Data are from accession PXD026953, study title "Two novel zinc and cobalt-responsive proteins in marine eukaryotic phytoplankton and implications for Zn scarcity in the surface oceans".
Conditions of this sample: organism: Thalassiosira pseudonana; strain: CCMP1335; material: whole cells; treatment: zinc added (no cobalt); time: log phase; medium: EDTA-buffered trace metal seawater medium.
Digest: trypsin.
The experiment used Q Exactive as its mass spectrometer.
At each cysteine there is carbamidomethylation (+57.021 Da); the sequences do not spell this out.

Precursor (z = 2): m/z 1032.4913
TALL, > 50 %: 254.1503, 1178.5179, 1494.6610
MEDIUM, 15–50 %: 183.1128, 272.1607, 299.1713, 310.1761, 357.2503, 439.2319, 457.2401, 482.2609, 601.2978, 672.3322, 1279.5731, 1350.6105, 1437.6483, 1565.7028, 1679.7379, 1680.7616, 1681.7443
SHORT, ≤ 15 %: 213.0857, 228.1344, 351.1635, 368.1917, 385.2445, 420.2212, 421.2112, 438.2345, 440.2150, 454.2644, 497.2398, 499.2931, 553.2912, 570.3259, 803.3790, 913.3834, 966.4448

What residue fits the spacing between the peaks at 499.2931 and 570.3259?
Spacing 71.0328 -> alanine (A), residue mass 71.0371.

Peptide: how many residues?
Residue count: 19.

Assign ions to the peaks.
* 183.1128 = b2-H2O
* 213.0857 = int(PD)
* 228.1344 = int(IN)
* 254.1503 = b3-H2O
* 272.1607 = b3
* 299.1713 = int(AIN)
* 310.1761 = y2
* 357.2503 = a4
* 385.2445 = b4
* 421.2112 = y3-NH3
* 438.2345 = y3
* 482.2609 = b5-NH3
* 499.2931 = b5
* 553.2912 = b6-NH3
* 570.3259 = b6
* 601.2978 = y4
* 672.3322 = y5
* 803.3790 = y6
* 966.4448 = y7
* 1178.5179 = y9
* 1279.5731 = y10
* 1350.6105 = y11
* 1437.6483 = y12
* 1494.6610 = y13
* 1565.7028 = y14
* 1679.7379 = y15

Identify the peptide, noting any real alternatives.
LSAINAGSATPDYMAYQYK
Confidence: 0.99

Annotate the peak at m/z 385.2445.
m/z 385.2445 is labelled b4, which refers to the first 4 residues (LSAI), charge 1+.